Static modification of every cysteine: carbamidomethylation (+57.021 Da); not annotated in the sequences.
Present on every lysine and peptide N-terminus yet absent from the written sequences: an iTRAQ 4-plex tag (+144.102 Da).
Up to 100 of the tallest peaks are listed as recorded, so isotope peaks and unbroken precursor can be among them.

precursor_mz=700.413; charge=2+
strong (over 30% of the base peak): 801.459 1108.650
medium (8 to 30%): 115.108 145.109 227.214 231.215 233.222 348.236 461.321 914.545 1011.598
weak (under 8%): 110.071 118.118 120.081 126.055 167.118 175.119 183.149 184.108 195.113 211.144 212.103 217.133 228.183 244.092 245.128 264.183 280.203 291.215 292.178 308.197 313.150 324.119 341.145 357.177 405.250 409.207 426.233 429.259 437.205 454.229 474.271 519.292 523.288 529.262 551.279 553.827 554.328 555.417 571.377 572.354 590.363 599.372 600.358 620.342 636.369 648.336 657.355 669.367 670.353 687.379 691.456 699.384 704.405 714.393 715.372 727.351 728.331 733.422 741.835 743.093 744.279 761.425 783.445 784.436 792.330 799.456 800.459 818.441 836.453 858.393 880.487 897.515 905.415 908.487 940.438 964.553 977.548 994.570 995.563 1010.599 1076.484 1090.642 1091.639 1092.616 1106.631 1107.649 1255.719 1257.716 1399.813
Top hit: FPPLPNELGK
Conf.: confident
Could also be: -
Mods: only the fixed ones
Chemical formula: C61[13C]6H106N14[15N]2O16
Theoretical neutral mass: 1398.8115 Da
Cleavages seen: 9 of 9
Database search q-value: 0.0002
Source protein: Probable Fe(2+)-trafficking protein (NGO_2083, Q5F553)
Observed mass: 1398.811 Da
Residues whose order the peaks leave open: none
Assigned peaks: 291.215 -> y1 | 348.236 -> y2 | 461.321 -> y3 | 590.363 -> y4 | 704.405 -> y5 | 801.459 -> y6 | 914.545 -> y7 | 1011.598 -> y8 | 1108.650 -> y9 | 292.178 -> b1 | 599.372 -> b4 | 572.354 -> y4-H2O | 687.379 -> y5-NH3 | 783.445 -> y6-H2O | 784.436 -> y6-NH3 | 897.515 -> y7-NH3 | 994.570 -> y8-NH3 | 1090.642 -> y9-H2O | 264.183 -> a1 | 571.377 -> a4 | 1399.813 -> parent | 167.118 -> internal PP-CO | 183.149 -> internal PL-CO | 184.108 -> internal PN-CO | 195.113 -> internal PP | 211.144 -> internal PL | 212.103 -> internal PN | 244.092 -> internal NE | 308.197 -> internal PPL | 341.145 -> internal PNE | 357.177 -> internal NEL | 405.250 -> internal PPLP | 454.229 -> internal LPNE | 519.292 -> internal PPLPN | 648.336 -> internal PPLPNE | 120.081 -> imm(F) | 145.109 -> cleaved tag | 115.108 -> reporter ion | 1091.639 -> y9-H2O isotope

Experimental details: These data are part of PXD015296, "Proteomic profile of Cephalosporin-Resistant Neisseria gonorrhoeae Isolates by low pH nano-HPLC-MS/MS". Sample species: Neisseria gonorrhoeae. Experimental condition: material: cells; medium: GC agar; time: 20 h growth; extract: whole-cell lysate, tryptic peptides; itraq channels: reference strain ATCC 49226 (114) and three cephalosporin-resistant clinical isolates (115, 116, 117). Protease used: trypsin. Measurements were performed with Q Exactive as the instrument.